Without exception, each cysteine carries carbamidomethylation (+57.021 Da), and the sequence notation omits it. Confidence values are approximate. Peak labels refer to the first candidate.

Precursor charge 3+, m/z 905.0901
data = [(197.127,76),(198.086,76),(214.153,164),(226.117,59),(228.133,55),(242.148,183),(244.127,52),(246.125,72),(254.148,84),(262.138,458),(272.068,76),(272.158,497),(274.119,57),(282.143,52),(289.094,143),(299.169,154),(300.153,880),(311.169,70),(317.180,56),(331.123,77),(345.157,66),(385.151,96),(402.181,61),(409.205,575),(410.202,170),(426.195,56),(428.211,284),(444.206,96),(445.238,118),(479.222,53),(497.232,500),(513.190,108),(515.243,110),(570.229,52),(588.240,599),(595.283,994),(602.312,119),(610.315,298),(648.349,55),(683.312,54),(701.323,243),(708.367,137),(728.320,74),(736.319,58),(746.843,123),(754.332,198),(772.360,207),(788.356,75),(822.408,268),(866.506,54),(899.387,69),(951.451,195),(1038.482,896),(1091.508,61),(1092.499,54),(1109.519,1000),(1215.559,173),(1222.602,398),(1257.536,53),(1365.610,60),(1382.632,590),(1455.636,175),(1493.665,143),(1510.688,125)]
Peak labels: 648.349: y5 | 1257.536: y10 | 1455.636: y12 | 728.320: y12^2+ | 242.148: b2 | 754.332: b7 | 736.319: b7-18 | 214.153: a2
Likeliest peptide: QIPADDNPIFFPTDSEYDWLMAK [weak, 60%]

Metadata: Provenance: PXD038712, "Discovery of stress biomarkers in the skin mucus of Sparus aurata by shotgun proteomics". Biological source: Sparus aurata. Recorded for this sample: material: skin mucus; treatment: hypoxia. The proteins had been digested by trypsin. Measured on Q Exactive.